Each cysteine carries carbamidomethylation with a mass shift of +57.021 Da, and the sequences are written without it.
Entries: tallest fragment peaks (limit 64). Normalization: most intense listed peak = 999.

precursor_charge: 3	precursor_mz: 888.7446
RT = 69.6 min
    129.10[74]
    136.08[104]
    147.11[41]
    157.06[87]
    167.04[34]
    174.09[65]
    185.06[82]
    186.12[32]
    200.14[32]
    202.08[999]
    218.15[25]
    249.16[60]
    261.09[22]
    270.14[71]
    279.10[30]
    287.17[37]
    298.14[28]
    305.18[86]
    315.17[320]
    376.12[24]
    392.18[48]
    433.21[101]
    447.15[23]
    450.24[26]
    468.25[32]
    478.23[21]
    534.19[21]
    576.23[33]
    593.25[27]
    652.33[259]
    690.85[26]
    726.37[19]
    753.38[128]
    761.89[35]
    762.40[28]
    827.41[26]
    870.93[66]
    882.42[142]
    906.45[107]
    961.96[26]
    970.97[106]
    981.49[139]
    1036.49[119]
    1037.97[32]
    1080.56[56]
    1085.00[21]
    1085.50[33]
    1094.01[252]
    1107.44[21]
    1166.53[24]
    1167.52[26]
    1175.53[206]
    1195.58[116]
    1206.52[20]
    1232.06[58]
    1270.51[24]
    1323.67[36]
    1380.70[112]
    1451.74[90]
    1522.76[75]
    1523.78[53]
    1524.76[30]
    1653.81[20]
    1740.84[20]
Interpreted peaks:
129.10 y1-18
136.08 imm. Y
147.11 y1
174.09 a2
185.06 b2-17
186.12 int. GK
200.14 y2-18
202.08 b2
218.15 y2
261.09 int. ME
279.10 int. YD
287.17 a3
298.14 b3-17
305.18 y3
315.17 b3
376.12 int. DME
392.18 int. LYD
447.15 int. DMEA
450.24 y4-18
468.25 y4
478.23 b4
576.23 b5-17
593.25 b5
652.33 y6
690.85 y13^2+
726.37 y14^2+
753.38 y7
761.89 y15^2+
827.41 y16^2+
870.93 y17^2+
882.42 y8
906.45 y18^2+
961.96 y19-18^2+
970.97 y19^2+
981.49 y9
1036.49 y20^2+
1080.56 y10
1085.00 y21-18^2+
1085.50 y21-18^2+ iso1
1094.01 y21^2+
1166.53 y22-18^2+
1175.53 y22^2+
1195.58 y11
1232.06 y23^2+
1323.67 y12
1380.70 y13
1451.74 y14
1522.76 y15
1653.81 y16
1740.84 y17
Suggested sequence: SNLYDMEASMAAGKDVVETPSYSAK [almost certain]
Formula: C113H178N28O42S2; Precursor mass error: +0.9 ppm; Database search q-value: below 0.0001

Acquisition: The sample material stems from Dicentrarchus labrax. Sample conditions: material: blood serum. Protease for the digest: trypsin. Mass spectrometer: Orbitrap Exploris 480.